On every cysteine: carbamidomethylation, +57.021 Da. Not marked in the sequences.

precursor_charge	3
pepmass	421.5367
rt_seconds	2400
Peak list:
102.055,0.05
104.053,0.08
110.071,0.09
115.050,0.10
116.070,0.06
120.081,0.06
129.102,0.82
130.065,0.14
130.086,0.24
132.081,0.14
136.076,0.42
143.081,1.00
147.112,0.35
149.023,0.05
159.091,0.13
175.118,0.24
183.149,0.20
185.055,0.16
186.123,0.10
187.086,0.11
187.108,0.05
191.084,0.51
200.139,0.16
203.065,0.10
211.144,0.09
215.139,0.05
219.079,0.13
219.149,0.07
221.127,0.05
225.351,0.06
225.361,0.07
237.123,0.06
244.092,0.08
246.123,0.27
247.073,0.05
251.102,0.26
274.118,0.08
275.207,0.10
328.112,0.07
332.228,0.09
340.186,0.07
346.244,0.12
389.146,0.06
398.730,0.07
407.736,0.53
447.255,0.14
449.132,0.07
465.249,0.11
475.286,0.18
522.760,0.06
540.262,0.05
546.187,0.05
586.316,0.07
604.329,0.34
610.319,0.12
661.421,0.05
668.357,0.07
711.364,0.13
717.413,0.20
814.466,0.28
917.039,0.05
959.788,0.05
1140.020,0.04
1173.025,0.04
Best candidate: SMDDPLEEAKK (near certain)
Modifications: none
Formula: C52H87N13O21S
Precursor mass error: +1.8 ppm
Matched intensity: 47%
Measured neutral mass: 1261.588 Da
Residues whose order the peaks leave open: S1-M2
Ion assignments: 129.102: y_1-H2O, 407.736: y_7^2+, 191.084: a_2, 147.112: y_1, 604.329: y_5, 814.466: y_7, 130.086: y_1-NH3, 717.413: y_6, 475.286: y_4, 219.079: b_2, 346.244: y_3, 465.249: y_8^2+, 275.207: y_2, 104.053: Imm-M, 340.186: int PLE, 398.730: y_7-H2O^2+, 668.357: int PLEEAK, 586.316: y_5-H2O, 449.132: b_4, 328.112: int DDP, 522.760: y_9^2+, 102.055: Imm-E, 540.262: int PLEEA, 546.187: b_5

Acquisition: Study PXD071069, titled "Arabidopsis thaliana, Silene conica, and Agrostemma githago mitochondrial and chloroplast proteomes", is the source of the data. Recorded for this sample: organism: Arabidopsis thaliana; strain: Col-0; material: purified chloroplasts from rosette leaves; time: about 9 weeks after sowing; medium: potting mix, short day (10 h light); extract: PreOmics iST lysis, S-trap tryptic digest. enzyme=trypsin. The instrument was Q Exactive HF, and the fragmentation method was HCD.